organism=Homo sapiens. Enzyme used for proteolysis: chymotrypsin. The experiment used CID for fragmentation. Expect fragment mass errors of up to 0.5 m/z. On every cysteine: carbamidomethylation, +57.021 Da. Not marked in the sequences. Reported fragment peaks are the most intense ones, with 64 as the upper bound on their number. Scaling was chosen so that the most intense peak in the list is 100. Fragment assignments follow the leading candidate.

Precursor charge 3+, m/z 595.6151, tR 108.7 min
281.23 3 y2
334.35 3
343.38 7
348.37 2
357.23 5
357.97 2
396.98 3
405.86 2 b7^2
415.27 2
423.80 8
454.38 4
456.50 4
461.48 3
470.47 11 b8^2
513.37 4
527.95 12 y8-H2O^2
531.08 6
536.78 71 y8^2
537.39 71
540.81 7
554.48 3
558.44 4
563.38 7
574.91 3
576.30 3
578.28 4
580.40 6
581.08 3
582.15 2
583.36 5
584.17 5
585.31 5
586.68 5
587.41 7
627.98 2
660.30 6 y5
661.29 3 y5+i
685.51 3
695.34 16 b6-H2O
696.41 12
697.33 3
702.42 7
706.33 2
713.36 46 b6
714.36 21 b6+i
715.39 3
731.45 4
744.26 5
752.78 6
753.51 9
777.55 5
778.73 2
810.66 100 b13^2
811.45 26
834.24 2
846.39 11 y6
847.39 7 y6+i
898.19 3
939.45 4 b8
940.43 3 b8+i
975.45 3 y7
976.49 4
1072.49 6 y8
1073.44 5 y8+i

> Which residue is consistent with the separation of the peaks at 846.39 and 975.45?
Observed 129.06, residue mass 129.04, matched to glutamate (E).

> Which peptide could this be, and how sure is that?
VFHESIPEWEHLDF, 0.99

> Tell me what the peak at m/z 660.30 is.
Ion: y5. m/z: 660.30. Corresponds to the last 5 residues (EHLDF), charge 1+.

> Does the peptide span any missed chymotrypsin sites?
3 altogether: after F2, W9 and L12.

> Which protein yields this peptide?
Lysosomal acid lipase/cholesteryl ester hydrolase (LIPA, P38571), residues 364 to 377.